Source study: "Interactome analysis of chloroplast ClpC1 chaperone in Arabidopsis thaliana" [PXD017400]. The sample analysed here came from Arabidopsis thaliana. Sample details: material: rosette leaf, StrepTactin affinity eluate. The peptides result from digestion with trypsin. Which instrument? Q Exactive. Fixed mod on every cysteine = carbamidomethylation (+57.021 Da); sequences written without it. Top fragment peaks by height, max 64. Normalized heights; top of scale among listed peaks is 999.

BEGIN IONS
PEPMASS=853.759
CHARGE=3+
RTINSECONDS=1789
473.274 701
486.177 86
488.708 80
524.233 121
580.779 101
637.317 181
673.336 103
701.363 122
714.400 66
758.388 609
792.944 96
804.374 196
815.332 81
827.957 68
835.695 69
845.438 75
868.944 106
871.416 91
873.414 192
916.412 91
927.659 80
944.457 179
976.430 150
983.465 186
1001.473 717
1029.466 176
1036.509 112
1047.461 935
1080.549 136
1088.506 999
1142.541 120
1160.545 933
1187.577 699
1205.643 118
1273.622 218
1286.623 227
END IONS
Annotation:
y4 473.274
y6 +PM 701.363
y7 +G 758.388
y8 +D 873.414
y9 +A 944.457
y10 +G 1001.473
y11 +S 1088.506
y12 +V 1187.577
b7 673.336
b8 +M 804.374
b10 +DG 976.430
b11 +A 1047.461
b12 +I 1160.545
b13 +L 1273.622
y10-H2O 983.465
b12-H2O 1142.541
Match: MITGAAQMDGAILVVSGADGPMPQTK (prob. 99%)
Formula: C108H183N29O36S3
Bond coverage: 14 of 25
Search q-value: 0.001
Termini: one end was not made by the enzyme
Order not shown by the fragments: M1-Q7, D9-G10, P21-M22, P23-K26